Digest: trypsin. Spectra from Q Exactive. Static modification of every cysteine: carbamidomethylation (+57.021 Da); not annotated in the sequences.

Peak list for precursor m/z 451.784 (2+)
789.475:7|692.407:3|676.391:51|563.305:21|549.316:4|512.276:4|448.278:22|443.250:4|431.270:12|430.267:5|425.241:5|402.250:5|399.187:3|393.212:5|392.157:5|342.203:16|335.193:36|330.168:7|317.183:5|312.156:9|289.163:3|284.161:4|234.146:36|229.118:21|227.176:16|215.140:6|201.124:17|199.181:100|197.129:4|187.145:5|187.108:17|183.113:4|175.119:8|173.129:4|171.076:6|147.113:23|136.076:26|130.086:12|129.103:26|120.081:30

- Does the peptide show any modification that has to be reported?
  Nope.

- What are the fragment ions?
  * 147.113 = y1 +K
* 234.146 = y2 +S
* 335.193 = y3 +T
* 448.278 = y4 +L
* 563.305 = y5 +D
* 676.391 = y6 +L
* 789.475 = y7 +I
* 227.176 = b2 +LI
* 129.103 = y1-H2O
* 130.086 = y1-NH3
* 317.183 = y3-H2O
* 430.267 = y4-H2O
* 199.181 = a2
* 187.145 = LT-CO internal
* 197.129 = LT-H2O internal
* 201.124 = LD-CO internal
* 215.140 = LT internal
* 229.118 = LD internal
* 312.156 = DLT-H2O internal
* 330.168 = DLT internal
* 342.203 = ILD internal
* 443.250 = LDLT internal

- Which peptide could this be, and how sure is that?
  1. LILDLTSK: confident, 99%

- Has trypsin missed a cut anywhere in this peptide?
  Zero.

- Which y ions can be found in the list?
  y1, y2, y3, y4, y5, y6 and y7.

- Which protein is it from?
  Sodium/glutamate symporter (HMPREF9195_01434, A0AA87TES3, Treponema medium), residues 268 to 275.

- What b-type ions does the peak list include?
  b2.